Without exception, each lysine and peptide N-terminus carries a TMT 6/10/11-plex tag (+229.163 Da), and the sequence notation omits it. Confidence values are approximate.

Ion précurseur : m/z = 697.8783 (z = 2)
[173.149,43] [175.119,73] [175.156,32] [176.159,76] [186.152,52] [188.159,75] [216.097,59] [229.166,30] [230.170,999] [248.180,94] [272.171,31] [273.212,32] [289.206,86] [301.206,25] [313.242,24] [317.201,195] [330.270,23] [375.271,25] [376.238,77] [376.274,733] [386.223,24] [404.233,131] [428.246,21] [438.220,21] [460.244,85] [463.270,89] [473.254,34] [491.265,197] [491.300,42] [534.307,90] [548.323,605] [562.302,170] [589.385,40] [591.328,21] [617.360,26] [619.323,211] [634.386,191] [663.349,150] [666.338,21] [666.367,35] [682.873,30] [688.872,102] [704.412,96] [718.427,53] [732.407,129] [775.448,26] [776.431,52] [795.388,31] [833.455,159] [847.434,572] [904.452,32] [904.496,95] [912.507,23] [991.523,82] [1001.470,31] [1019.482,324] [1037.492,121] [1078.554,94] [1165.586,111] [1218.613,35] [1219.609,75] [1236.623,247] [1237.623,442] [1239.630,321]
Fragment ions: y(1) at 376.274 | y(2) at 491.300 | y(3) at 548.323 | y(4) at 663.349 | y(5) at 776.431 | y(6) at 833.455 | y(7) at 904.496 | y(8) at 991.523 | y(9) at 1078.554 | b(1) at 317.201 | b(2) at 404.233 | b(3) at 491.265 | b(4) at 562.302 | b(5) at 619.323 | b(6) at 732.407 | b(7) at 847.434 | b(8) at 904.452 | b(9) at 1019.482 | b(2)-H2O at 386.223 | b(3)-H2O at 473.254 | b(9)-H2O at 1001.470 | a(1) at 289.206 | a(2) at 376.238 | a(3) at 463.270 | a(4) at 534.307 | a(5) at 591.328 | a(6) at 704.412 | precursor-H2O++ at 688.872 | internal-SAG at 216.097 | intact tag at 230.170
Match: SSSAGLDGDK
Confidence: 0.99
Modifications: only the fixed ones | Elemental formula: C52[13C]8H101N13[15N]2O22 | Monoisotopic mass: 1393.7455 Da | Matched intensity: 69% | Bond coverage: 9 of 9 | Neutral mass: 1393.742 Da | Stretches of unproven order: none

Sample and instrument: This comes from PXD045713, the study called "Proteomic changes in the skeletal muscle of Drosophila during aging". Species: Drosophila melanogaster. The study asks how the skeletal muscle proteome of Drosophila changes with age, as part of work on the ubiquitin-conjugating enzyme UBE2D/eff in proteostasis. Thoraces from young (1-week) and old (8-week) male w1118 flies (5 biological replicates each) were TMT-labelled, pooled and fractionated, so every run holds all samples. Sample details: run type: fraction series; strain: w1118; material: thorax (skeletal muscle), male; mixed conditions: age 1 week and 8 weeks; fraction: 4. The proteins were cleaved with trypsin. Fragmentation was carried out by HCD, with Orbitrap Fusion as the instrument.